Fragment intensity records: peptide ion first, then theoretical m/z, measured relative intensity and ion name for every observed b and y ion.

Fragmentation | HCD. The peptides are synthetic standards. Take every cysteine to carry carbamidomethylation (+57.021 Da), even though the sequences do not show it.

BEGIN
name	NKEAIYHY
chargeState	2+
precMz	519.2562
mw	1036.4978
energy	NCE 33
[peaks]
[182.081,140] [y_1]
[243.145,210] [b_2]
[319.140,1000] [y_2]
[372.188,210] [b_3]
[428.719,90] [b_7^2]
[443.225,70] [b_4]
[462.235,220] [y_7^2]
[482.203,370] [y_3]
[556.309,80] [b_5]
[595.287,120] [y_4]
[666.325,400] [y_5]
[719.372,170] [b_6]
[795.367,470] [y_6]
[856.431,20] [b_7]
[923.462,30] [y_7]
END

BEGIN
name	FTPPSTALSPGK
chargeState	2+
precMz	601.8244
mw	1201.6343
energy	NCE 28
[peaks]
[249.123,30] [b_2]
[301.187,20] [y_3]
[429.240,30] [y_9^2]
[477.766,1000] [y_10^2]
[857.473,40] [y_9]
[954.525,70] [y_10]
END

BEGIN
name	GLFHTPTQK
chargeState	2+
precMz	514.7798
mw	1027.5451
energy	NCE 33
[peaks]
[147.113,1000] [y_1]
[171.113,190] [b_2]
[275.171,120] [y_2]
[318.181,20] [b_3]
[356.193,360] [y_6^2]
[376.219,110] [y_3]
[377.698,20] [b_7^2]
[429.727,280] [y_7^2]
[455.240,240] [b_4]
[473.272,690] [y_4]
[486.269,30] [y_8^2]
[556.288,540] [b_5]
[574.320,560] [y_5]
[711.378,350] [y_6]
[754.388,70] [b_7]
[858.447,190] [y_7]
[882.447,30] [b_8]
END

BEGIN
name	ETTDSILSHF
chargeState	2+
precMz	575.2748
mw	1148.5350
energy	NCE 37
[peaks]
[166.086,140] [y_1]
[231.098,80] [b_2]
[303.145,1000] [y_2]
[390.177,650] [y_3]
[492.735,40] [b_9^2]
[503.261,440] [y_4]
[616.345,150] [y_5]
[703.377,230] [y_6]
[818.404,170] [y_7]
[919.452,120] [y_8]
END

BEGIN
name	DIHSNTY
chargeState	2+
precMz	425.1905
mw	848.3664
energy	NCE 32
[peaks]
[182.081,1000] [y_1]
[283.129,160] [y_2]
[284.130,20] [b_5^2]
[311.135,50] [y_5^2]
[334.654,30] [b_6^2]
[366.177,670] [b_3]
[453.209,300] [b_4]
[567.252,300] [b_5]
[668.300,130] [b_6]
END

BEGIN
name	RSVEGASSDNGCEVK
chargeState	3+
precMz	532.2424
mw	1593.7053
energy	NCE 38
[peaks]
[147.113,240] [y_1]
[236.629,30] [b_4^2]
[244.140,30] [b_2]
[246.181,180] [y_2]
[265.140,30] [b_5^2]
[343.209,180] [b_3]
[344.175,50] [b_7^2]
[375.224,70] [y_3]
[472.251,340] [b_4]
[529.273,1000] [b_5]
[530.736,20] [b_11^2]
[535.254,90] [y_4]
[592.276,310] [y_5]
[600.310,690] [b_6]
[687.342,180] [b_7]
[706.319,320] [y_6]
[774.374,40] [b_8]
[821.346,230] [y_7]
[889.401,100] [b_9]
[908.378,180] [y_8]
[995.410,90] [y_9]
END

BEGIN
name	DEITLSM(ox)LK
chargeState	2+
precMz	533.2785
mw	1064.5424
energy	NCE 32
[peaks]
[147.113,120] [y_1]
[245.077,1000] [b_2]
[260.197,60] [y_2]
[358.161,70] [b_3]
[407.232,70] [y_3]
[411.244,30] [y_7^2]
[459.209,50] [b_4]
[494.264,350] [y_4]
[607.348,430] [y_5]
[708.396,910] [y_6]
[821.480,360] [y_7]
[950.523,10] [y_8]
END

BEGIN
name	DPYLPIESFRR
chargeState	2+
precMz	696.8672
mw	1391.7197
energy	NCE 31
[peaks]
[175.119,30] [y_1]
[213.087,10] [b_2]
[376.150,70] [b_3]
[452.754,60] [y_7^2]
[489.234,20] [b_4]
[509.296,30] [y_8^2]
[565.320,20] [y_4]
[590.827,30] [y_9^2]
[639.354,1000] [y_10^2]
[904.500,70] [y_7]
END

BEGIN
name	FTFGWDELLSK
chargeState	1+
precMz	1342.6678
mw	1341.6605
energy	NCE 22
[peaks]
[460.313,250] [y_4]
[589.356,770] [y_5]
[704.383,300] [y_6]
[883.362,410] [b_7]
[947.483,410] [y_8]
[996.446,970] [b_8]
[1094.552,440] [y_9]
[1109.530,1000] [b_9]
[1196.562,670] [b_10]
END

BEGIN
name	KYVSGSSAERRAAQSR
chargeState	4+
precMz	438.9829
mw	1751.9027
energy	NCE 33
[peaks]
[175.119,30] [y_1]
[282.167,90] [y_7^3]
[292.166,20] [b_2]
[344.696,20] [y_6^2]
[422.747,110] [y_7^2]
[425.889,70] [y_12^3]
[454.899,430] [y_13^3]
[455.241,290] [b_13^3]
[461.247,10] [y_4]
[487.922,990] [y_14^3]
[532.284,30] [y_5]
[542.276,1000] [y_15^3]
[638.329,30] [y_12^2]
[681.845,180] [y_13^2]
[682.357,130] [b_13^2]
[731.379,30] [y_14^2]
END

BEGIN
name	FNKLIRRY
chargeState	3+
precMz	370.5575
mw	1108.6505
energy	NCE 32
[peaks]
[182.081,90] [y_1]
[262.119,20] [b_2]
[304.187,40] [y_4^2]
[338.182,30] [y_2]
[360.729,110] [y_5^2]
[424.777,440] [y_6^2]
[481.798,1000] [y_7^2]
[607.367,20] [y_4]
[720.452,20] [y_5]
END